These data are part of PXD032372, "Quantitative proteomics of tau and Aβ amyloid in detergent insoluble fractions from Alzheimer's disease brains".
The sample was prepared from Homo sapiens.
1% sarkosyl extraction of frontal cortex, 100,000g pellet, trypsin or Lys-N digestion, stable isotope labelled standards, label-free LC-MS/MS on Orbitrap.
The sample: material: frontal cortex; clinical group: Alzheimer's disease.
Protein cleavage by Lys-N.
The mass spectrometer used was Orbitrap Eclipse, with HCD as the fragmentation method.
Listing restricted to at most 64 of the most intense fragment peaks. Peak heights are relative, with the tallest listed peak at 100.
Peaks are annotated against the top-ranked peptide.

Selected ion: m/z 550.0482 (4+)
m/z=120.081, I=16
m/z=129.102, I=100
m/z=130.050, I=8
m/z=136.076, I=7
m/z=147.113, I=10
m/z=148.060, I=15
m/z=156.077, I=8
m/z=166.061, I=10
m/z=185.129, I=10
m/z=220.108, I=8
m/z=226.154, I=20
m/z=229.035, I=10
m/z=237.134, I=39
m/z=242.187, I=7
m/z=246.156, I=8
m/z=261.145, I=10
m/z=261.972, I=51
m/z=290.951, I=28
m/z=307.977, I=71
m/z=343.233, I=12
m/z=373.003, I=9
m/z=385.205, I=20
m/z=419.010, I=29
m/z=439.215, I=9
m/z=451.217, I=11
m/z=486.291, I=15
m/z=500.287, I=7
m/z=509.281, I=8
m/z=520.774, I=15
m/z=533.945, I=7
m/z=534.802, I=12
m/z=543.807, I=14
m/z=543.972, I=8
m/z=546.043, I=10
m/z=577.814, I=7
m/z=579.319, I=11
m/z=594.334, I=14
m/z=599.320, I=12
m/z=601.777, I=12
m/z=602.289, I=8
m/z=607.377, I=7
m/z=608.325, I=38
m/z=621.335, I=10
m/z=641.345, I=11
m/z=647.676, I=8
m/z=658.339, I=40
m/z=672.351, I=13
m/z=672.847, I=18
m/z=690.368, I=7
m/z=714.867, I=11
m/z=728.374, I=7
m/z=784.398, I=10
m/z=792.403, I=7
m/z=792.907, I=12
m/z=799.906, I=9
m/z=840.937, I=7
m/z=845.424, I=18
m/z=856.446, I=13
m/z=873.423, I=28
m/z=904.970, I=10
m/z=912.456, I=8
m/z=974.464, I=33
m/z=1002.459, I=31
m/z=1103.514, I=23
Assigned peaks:
120.081 b_2-H2O^2
130.050 y_1-H2O
148.060 y_1
226.154 b_4-H2O^2
261.145 y_2
486.291 y_4
520.774 b_9^2
579.319 y_9^2
647.676 y_16^3
672.351 y_11^2
672.847 y_11^2 isotope
690.368 y_17^3
799.906 b_13^2
856.446 b_14^2
904.970 b_15^2
Possible identities:
1) KQLVRDNADLRC[Carbamidomethyl]ELPKLE (very high, 99%)
Modified residues: carbamidomethylation on C12
Elemental formula: C93H161N29O30S
Monoisotopic mass: 2196.1685 Da
Share of listed intensity explained: 18%
Bonds covered: 9 of 17
Observed mass: 2196.164 Da
Residues the ladder does not order: L3-N7, A8-D9, L10-E13